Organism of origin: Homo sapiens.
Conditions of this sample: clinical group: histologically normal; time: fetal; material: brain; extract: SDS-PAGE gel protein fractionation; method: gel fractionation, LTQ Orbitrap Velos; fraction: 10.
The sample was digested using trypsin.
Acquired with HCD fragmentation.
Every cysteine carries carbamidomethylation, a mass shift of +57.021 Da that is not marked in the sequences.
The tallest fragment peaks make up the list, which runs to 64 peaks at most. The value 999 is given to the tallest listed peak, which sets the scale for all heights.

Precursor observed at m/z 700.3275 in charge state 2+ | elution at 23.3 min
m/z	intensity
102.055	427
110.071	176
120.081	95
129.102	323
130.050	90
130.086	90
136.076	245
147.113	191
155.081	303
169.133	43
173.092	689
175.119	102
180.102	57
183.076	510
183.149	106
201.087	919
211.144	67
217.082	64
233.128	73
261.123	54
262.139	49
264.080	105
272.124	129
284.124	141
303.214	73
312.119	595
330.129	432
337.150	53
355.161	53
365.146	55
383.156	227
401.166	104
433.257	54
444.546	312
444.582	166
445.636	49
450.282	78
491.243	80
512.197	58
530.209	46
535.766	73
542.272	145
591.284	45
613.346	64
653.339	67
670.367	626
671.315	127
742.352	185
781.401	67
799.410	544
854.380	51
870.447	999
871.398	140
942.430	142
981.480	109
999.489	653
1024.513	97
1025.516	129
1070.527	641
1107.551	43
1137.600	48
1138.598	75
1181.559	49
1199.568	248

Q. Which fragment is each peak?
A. 102.055: a1; 120.081: imm. F; 129.102: y1-H2O; 130.086: y1-NH3; 136.076: imm. Y; 147.113: y1; 173.092: a2; 183.076: b2-H2O; 201.087: b2; 272.124: internal-AEA; 303.214: y2; 312.119: b3-H2O; 330.129: b3; 383.156: b4-H2O; 401.166: b4; 433.257: y3-NH3; 450.282: y3; 491.243: y8-H2O^2+; 512.197: b5-H2O; 530.209: b5; 535.766: y9^2+; 591.284: y10-H2O^2+; 613.346: y4; 653.339: y5-NH3; 670.367: y5; 781.401: y6-H2O; 799.410: y6; 870.447: y7; 981.480: y8-H2O; 999.489: y8; 1070.527: y9; 1181.559: y10-H2O; 1199.568: y10

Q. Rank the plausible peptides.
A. EAEAEAEGYFRK
How sure: 99%

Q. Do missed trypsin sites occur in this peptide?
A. 1, C-terminal to R11.